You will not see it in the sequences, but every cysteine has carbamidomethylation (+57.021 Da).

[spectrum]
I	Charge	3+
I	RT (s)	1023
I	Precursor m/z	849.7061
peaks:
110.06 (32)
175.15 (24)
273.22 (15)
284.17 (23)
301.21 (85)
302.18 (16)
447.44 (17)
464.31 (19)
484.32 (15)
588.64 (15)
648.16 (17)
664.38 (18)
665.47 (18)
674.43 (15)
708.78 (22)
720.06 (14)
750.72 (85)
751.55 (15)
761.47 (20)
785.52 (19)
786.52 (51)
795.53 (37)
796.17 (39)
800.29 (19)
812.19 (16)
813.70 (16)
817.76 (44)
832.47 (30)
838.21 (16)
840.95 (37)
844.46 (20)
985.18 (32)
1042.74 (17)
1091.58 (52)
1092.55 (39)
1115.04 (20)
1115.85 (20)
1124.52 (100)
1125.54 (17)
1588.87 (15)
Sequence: YHYDSGHVSSSHVSNESHSFQR
Reliability: 99%
Mods: none
Formula: C108H151N35O38
Theoretical neutral mass: 2546.0959 Da
Precursor mass error: +0.2 ppm
Cleavages seen: 10 of 21
Source protein: Membrane protein FtsH1 (TGME49_259260, S8F7C1)
Residues: 203-224
Peak labels: y1 175.15, y5 674.43, y6 761.47, y9 1091.58, y11²⁺ 664.38, y14 1588.87, y15²⁺ 844.46, y18²⁺ 985.18, y19²⁺ 1042.74, b2 301.21, b3 464.31, b2-NH3 284.17, b13-H2O²⁺ 720.06, a2 273.22, a7 832.47, Imm-H 110.06, y9+i 1092.55

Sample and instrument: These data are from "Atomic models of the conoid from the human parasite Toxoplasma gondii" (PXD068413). Organism(s): Toxoplasma gondii. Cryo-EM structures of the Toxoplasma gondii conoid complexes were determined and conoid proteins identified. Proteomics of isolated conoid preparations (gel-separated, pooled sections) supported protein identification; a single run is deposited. The proteins were cleaved with trypsin. Mass spectrometer used: Orbitrap Eclipse. Fragment masses are of low resolution, good to about 0.5 m/z.